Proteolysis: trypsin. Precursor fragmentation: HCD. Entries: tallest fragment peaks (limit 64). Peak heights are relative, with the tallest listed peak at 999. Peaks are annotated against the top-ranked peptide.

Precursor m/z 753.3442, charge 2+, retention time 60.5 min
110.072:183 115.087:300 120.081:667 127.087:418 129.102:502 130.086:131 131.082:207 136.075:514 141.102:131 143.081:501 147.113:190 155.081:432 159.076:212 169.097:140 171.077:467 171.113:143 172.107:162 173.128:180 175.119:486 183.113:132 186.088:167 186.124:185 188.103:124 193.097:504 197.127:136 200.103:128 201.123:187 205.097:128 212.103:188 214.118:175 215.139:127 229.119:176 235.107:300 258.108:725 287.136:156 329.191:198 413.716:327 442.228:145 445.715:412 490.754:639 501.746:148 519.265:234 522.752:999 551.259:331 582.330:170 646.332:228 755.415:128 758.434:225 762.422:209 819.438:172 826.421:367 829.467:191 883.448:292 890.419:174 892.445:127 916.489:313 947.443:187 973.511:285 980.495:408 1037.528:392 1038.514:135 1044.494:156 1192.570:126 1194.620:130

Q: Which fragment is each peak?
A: 175.119 [y(1)], 329.191 [y(3)], 646.332 [y(6)], 890.419 [y(8)], 445.715 [y(8)++], 947.443 [y(9)], 1044.494 [y(10)], 522.752 [y(10)++], 551.259 [y(11)++], 143.081 [b(2)], 258.108 [b(3)], 826.421 [y(8)-CH4SO], 413.716 [y(8)-CH4SO++], 883.448 [y(9)-CH4SO], 980.495 [y(10)-CH4SO], 490.754 [y(10)-CH4SO++], 519.265 [y(11)-CH4SO++], 115.087 [a(2)], 212.103 [int. GPG], 120.081 [imm(F)]

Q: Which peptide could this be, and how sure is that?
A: AADFGPGPM(+15.99)GLM(+15.99)GPR (0.99)

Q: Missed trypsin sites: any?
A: Missed cleavages: none.

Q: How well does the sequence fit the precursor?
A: A theoretical m/z of 753.3474 puts the error at -4.3 ppm.

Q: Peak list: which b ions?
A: b2 and b3.